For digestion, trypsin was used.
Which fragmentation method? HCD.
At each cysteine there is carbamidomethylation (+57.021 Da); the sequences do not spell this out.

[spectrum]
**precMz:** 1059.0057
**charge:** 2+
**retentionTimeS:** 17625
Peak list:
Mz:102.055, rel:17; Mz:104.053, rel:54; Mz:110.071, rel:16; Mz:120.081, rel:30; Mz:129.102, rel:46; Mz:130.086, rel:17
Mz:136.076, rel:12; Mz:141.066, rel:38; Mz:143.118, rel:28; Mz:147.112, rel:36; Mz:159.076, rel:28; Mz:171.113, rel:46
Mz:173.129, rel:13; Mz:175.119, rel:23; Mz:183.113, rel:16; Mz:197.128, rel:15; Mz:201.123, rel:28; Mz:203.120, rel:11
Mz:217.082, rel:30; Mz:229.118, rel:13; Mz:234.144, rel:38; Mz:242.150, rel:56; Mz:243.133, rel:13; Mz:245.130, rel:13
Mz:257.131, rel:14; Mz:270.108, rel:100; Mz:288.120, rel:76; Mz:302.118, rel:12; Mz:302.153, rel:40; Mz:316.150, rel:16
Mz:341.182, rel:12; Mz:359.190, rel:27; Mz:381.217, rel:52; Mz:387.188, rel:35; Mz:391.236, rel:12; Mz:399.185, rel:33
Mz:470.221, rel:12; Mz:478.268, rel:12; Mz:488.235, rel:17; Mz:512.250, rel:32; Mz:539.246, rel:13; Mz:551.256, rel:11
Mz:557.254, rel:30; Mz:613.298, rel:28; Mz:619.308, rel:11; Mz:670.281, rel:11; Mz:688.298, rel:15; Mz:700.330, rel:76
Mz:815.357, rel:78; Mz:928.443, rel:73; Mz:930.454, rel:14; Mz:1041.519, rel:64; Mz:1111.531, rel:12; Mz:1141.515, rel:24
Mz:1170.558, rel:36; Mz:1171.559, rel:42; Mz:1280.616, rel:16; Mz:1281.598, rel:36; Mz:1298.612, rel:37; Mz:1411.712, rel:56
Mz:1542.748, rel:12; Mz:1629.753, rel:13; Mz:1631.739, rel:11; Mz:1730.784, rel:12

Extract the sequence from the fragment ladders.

At charge 2+, a precursor m/z of 1059.0057 gives a neutral mass of 2115.997 Da.

The y ladder begins at 19.018 (water plus a proton) and is read from the C-terminus:
y1 147.112: +128.094 = K
y2 234.144: +87.032 = S
y3 381.217: +147.073 = F
y4 512.250: +131.033 = M
y5 613.298: +101.048 = T
y6 700.330: +87.032 = S
y7 815.357: +115.027 = D
y8 928.443: +113.086 = L/I
y9 1041.519: +113.076 = L/I
y10 1170.558: +129.039 = E
y11 1298.612: +128.054 = Q
y12 1411.712: +113.100 = L/I
y13 1542.748: +131.036 = M
Beyond the last y ion, up to the whole peptide (MH+): 574.26 = an open gap

With a proton (1.007) as the starting point, the b ladder from the N-terminus reads:
b2 159.076: +158.069 = maybe A + S, or G + T; order not shown
b3 288.120: +129.044 = E
b4 387.188: +99.068 = V
b5 488.235: +101.047 = T

The complement of y 1542.748 lies 87.03 from b 488.235: S

That gives (158.069 Da)EVTSMLQELLDSTMFSK; these steps do not settle the rest. Read L as L or I.

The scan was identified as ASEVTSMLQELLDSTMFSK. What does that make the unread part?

158.069 Da is AS, whose residues add up to 158.069.
The peptide's calculated mass is 2116.007 Da.

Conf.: confident
Explained peaks: 102.055 Imm-E | 104.053 Imm-M | 120.081 Imm-F | 129.102 y1-H2O | 130.086 y1-NH3 | 141.066 b2-H2O | 147.112 y1 | 159.076 b2 | 173.129 internal VT-CO | 183.113 internal VT-H2O | 201.123 internal VT | 217.082 internal SE | 229.118 internal EV | 234.144 y2 | 242.150 internal LQ | 243.133 internal EL | 245.130 internal ML | 270.108 b3-H2O | 288.120 b3 | 316.150 internal SEV | 359.190 a4 | 381.217 y3 | 387.188 b4 | 470.221 b5-H2O | 488.235 b5 | 512.250 y4 | 557.254 b6-H2O | 613.298 y5 | 688.298 b7-H2O | 700.330 y6 | 815.357 y7 | 928.443 y8 | 1041.519 y9 | 1170.558 y10 | 1171.559 b11-H2O | 1280.616 y11-H2O | 1281.598 y11-NH3 | 1298.612 y11 | 1411.712 y12 | 1542.748 y13